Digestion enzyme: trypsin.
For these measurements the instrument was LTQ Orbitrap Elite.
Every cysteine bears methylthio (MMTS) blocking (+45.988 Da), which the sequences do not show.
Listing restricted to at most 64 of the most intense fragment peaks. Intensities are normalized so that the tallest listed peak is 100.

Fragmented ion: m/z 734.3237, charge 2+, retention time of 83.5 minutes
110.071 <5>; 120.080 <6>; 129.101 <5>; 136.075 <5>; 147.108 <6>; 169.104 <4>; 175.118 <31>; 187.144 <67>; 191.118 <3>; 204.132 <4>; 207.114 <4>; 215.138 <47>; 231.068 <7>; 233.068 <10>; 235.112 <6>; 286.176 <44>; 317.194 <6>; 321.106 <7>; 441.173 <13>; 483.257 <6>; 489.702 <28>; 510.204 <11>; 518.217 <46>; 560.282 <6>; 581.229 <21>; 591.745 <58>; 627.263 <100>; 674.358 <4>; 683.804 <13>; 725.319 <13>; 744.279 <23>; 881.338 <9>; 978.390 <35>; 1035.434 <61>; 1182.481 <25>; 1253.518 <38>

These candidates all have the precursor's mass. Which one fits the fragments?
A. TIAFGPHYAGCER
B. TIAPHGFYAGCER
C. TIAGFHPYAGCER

A.

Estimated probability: 0.90
Fragment annotation: 175.118 = y(1) | 744.279 = y(6) | 881.338 = y(7) | 441.173 = y(7)^2 | 978.390 = y(8) | 489.702 = y(8)^2 | 1182.481 = y(10) | 591.745 = y(10)^2 | 1253.518 = y(11) | 627.263 = y(11)^2 | 683.804 = y(12)^2 | 215.138 = b(2) | 286.176 = b(3) | 187.144 = a(2) | 725.319 = prec-18^2 | 110.071 = imm(H) | 120.080 = imm(F) | 136.075 = imm(Y)